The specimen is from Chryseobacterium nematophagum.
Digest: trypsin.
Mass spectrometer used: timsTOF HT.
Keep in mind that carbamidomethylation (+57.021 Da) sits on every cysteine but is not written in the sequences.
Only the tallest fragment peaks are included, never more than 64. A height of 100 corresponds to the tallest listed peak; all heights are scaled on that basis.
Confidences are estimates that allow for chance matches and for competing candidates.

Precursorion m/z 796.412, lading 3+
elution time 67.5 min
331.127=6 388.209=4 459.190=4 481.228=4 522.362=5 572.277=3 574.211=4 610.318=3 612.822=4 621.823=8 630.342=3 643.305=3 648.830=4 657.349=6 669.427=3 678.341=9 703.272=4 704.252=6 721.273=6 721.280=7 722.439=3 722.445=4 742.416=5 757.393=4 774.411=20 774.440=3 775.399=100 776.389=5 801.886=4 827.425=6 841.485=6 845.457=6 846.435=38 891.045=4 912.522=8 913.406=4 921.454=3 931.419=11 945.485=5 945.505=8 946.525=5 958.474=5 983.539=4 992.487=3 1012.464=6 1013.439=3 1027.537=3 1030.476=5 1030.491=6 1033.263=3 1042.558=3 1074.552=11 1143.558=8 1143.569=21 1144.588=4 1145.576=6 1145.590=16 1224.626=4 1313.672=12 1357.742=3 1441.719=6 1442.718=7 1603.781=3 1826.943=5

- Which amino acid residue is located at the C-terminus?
  Lysine, K.

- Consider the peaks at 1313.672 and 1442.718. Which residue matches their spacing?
  The gap is 129.046, which matches glutamate (E), residue mass 129.043.

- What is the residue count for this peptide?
  The peptide has 23 residues.

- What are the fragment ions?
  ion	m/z
y6	678.341
y7	775.399
y7^2+	388.209
y8	846.435
y9	945.505
y10	1074.552
y11	1145.590
y13	1357.742
b3	331.127
b5	459.190
b6	574.211
b7	721.280
b9	931.419
b10	1030.491
b11	1143.569
b13	1313.672
b14	1442.718
b7-18	703.272
b7-17	704.252
b9-18	913.406
b10-18	1012.464
b12-18	1224.626
PLVLV internal	522.362
PPVYN[Deamidated] internal	572.277

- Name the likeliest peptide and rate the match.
  DTNAGDFPLVLVAEVAPPVYN[Deamidated]GK
Confidence: highly likely, 90%
Not ruled out: none close

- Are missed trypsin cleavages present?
  No.

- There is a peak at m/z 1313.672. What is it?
  m/z 1313.672 represents b13, namely the first 13 residues (DTNAGDFPLVLVA), charge 1+.

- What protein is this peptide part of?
  LVIVD repeat-containing protein (D1632_05215, A0A3M7LEA9), residues 66 to 88.